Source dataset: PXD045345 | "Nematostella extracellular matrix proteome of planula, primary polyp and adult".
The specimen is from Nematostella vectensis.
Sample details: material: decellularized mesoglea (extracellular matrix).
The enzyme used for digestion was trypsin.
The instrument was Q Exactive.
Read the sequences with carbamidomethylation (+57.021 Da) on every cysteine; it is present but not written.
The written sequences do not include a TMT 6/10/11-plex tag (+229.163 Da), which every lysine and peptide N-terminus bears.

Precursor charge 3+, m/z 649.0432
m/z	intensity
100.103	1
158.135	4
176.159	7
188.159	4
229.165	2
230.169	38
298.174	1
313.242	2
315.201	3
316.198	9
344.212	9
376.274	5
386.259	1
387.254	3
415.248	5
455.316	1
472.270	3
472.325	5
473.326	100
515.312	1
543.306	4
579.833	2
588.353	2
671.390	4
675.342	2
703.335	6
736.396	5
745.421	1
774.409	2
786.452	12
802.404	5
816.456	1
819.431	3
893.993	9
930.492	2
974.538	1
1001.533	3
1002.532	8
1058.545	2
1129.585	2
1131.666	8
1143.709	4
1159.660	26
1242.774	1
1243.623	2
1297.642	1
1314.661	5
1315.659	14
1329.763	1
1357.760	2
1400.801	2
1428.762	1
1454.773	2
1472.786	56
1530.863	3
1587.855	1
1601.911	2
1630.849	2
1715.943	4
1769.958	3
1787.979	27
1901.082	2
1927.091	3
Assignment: NAGACVKPTDPK
Est. probability: 99%
Modified residues: only the fixed ones | Molecular formula: C76[13C]12H148N19[15N]3O24S | Theoretical neutral mass: 1944.1071 Da | Precursor error: +0.3 ppm | Explained intensity: 68% | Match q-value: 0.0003 | Organism: Nematostella vectensis | Neutral mass: 1944.108 Da | Order not shown by the fragments: P8-T9
Assignments:
y2	473.33
b10	1472.79
tag ion	230.17
b7	1159.66
y5	786.45
b1	344.21
a7	1131.67
b5	703.34
b2	415.25
y1	376.27
b6	802.40
b4	543.31
y6	1143.71
y4-18	671.39
a2	387.25
y10	1530.86
b3	472.27
y11	1601.91
b9	1357.76
y3	588.35
a6	774.41
b10-18	1454.77
a5	675.34
a9	1329.76
a4	515.31
y7	1242.77
y2-18	455.32